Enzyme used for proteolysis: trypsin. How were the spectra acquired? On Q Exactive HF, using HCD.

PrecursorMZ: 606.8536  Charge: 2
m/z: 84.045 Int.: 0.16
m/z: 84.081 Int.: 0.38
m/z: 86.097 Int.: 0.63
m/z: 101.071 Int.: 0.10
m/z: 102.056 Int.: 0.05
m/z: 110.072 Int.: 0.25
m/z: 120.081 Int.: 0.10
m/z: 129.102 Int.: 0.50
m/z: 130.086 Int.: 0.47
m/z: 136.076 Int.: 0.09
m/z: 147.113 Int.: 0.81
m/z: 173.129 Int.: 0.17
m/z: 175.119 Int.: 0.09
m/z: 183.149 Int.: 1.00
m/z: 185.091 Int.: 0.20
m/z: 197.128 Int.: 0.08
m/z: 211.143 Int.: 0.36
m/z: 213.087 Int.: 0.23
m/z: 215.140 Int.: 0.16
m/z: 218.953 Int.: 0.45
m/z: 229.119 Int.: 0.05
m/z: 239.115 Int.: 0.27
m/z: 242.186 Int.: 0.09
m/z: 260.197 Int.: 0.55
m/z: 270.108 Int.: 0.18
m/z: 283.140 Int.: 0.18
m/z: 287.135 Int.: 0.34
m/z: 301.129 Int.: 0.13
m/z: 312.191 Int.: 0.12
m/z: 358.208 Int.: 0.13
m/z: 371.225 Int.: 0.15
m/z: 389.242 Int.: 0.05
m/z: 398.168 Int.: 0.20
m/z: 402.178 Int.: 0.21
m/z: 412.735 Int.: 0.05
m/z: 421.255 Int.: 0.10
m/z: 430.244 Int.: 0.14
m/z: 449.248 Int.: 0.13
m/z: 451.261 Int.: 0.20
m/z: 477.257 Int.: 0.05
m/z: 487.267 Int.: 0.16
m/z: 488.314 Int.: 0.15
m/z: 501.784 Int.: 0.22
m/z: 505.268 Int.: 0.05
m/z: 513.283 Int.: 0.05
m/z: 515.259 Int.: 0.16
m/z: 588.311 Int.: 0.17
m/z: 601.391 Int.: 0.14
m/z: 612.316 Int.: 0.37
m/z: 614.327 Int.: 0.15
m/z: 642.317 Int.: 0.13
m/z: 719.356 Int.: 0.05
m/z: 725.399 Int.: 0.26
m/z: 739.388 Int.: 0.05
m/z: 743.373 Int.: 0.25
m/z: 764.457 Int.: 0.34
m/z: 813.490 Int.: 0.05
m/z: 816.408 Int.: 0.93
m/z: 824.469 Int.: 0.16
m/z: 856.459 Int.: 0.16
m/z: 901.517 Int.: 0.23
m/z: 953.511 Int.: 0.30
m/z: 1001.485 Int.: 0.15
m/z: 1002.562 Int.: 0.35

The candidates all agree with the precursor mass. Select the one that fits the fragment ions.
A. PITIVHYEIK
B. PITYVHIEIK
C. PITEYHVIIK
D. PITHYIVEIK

Candidate D, PITHYIVEIK.

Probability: 99%
Peaks accounted for:
84.05 Imm-E-H2O
84.08 Imm-K-NH3
86.10 Imm-L/I
102.06 Imm-E
110.07 Imm-H
129.10 y1-H2O+
130.09 y1-NH3+
136.08 Imm-Y
147.11 y1+
183.15 a2+
197.13 int. IT-H2O
211.14 b2+
215.14 int. IT
229.12 int. VE
239.12 int. TH
242.19 y2-H2O+
260.20 y2+
301.13 int. HY
312.19 b3+
371.23 y3-H2O+
389.24 y3+
402.18 int. THY
412.74 b7++
421.26 a4+
449.25 b4+
451.26 y7++
477.26 b8++
488.31 y4+
501.78 y8++
505.27 int. YIVE
513.28 int. HYIV
515.26 int. ITHY
601.39 y5+
612.32 b5+
725.40 b6+
764.46 y6+
824.47 b7+
901.52 y7+
953.51 b8+
1002.56 y8+